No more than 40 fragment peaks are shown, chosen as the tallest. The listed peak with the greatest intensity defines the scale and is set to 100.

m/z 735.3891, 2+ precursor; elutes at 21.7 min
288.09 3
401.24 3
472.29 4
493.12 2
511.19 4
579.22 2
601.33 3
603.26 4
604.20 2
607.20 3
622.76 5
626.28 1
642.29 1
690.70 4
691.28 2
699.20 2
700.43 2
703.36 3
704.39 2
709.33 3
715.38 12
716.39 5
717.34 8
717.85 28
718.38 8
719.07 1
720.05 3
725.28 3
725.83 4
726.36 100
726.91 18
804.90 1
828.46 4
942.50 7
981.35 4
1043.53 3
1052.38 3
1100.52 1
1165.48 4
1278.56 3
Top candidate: QPSGGTNINEALLR
P(correct): 99%
Mods: none
Molecular formula: C61H104N20O22
Monoisotopic mass: 1468.7634 Da
Error: +0.2 ppm
Precursor neutral mass: 1468.764 Da
Order not fixed by the main ion series: Q1-P2, S3-G5, L13-R14
Ion assignments: p-H2O 2+ 726.36, y6 715.38, y8 942.50, y6 13C 716.39, y12 2+ 622.76, b6-NH3 511.19, b12-NH3 1165.48, y7 828.46, y4 472.29, b10-NH3 981.35, y3 401.24, y5 601.33, b13-NH3 1278.56, y2 288.09, b11-NH3 1052.38, y9 1043.53, b7 642.29

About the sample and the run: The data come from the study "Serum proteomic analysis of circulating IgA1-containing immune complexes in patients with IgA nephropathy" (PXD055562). Sample species: Homo sapiens. The study asks which serum proteins travel with IgA1 in circulating immune complexes in IgA nephropathy. Serum IgA1 from patients and healthy controls was purified and separated by size exclusion chromatography into three molecular forms: immune complexes, polymeric IgA1 and monomeric IgA1. Each form was proteolytically digested and its proteome profiled by LC-MS. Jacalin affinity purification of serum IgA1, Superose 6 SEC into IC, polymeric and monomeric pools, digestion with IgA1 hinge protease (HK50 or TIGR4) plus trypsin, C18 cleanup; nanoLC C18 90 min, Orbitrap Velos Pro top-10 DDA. Digestion of the proteins employed trypsin. Tandem mass spectra were obtained on LTQ Orbitrap Velos. MS2 resolution: low (0.5 m/z tolerance).